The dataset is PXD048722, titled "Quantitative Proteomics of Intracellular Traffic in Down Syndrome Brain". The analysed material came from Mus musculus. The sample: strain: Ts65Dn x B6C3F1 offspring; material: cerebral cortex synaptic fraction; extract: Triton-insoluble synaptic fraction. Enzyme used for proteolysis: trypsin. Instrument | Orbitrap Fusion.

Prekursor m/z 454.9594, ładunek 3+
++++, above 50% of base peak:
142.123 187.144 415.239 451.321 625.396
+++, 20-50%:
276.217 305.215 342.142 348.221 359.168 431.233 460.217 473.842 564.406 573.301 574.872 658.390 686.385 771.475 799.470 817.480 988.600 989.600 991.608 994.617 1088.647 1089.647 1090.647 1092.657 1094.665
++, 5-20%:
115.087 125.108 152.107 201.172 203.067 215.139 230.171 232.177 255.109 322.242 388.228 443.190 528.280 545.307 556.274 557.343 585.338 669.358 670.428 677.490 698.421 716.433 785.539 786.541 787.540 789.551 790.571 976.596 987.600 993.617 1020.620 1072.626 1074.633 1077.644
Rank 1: ITSDRLLIK(tmtpro) (secure)
Modified residues: a TMTpro tag on K9; Calculated monoisotopic mass: 1361.8567 Da; Precursor mass error: -0.2 ppm; Intensity explained: 42%; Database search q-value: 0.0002; Precursor neutral mass: 1361.856 Da
Identified fragments:
- a2, 187.144
- b2, 215.139
- whole tag, 305.215
- SDR internal, 359.168
- y1, 451.321
- TSDR internal, 460.217
- y5++, 473.842
- a5, 545.307
- b5-NH3, 556.274
- y2, 564.406
- b5, 573.301
- y7++, 574.872
- y8++, 625.396
- a6, 658.390
- b6-NH3, 669.358
- y3, 677.490
- b6, 686.385
- a7, 771.475
- y4, 790.571
- b7, 799.470